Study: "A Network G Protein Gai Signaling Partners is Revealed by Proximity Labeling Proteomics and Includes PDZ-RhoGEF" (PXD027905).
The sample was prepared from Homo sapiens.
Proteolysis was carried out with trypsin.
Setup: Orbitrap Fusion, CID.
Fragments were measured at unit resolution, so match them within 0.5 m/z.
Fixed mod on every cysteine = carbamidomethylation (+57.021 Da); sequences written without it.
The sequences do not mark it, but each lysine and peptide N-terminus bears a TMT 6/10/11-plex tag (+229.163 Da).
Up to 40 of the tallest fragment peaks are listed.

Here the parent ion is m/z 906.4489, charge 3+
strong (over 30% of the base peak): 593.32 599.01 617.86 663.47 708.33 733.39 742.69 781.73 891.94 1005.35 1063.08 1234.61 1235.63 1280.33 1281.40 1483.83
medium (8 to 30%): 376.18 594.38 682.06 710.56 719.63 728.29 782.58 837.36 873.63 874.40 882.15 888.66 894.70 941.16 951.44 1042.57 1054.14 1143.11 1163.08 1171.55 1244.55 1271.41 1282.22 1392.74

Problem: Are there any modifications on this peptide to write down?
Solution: No modification to report.

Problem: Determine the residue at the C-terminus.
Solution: Lysine (K)

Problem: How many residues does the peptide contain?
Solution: The peptide is 17 residues long.

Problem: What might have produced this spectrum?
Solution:
  YTSEKEEGTPWNEDCGK, 99%

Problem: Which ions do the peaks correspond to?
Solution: 376.18 y1; 593.32 y3; 594.38 y3 13C; 599.01 b6^2; 617.86 y8^2; 663.47 b7^2; 708.33 y4; 733.39 b9-18^2; 837.36 y5; 941.16 b12^2; 951.44 y6; 1005.35 b13^2; 1054.14 b14-18^2; 1063.08 b14^2; 1143.11 b15^2; 1171.55 b16^2; 1234.61 y8; 1235.63 y8 13C; 1392.74 y10; 1483.83 b9

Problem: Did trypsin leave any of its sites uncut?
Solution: Count: 1. Location: after K5.

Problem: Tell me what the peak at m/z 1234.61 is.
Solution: For m/z 1234.61, the assignment is y8: the last 8 residues (PWNEDCGK), charge 1+.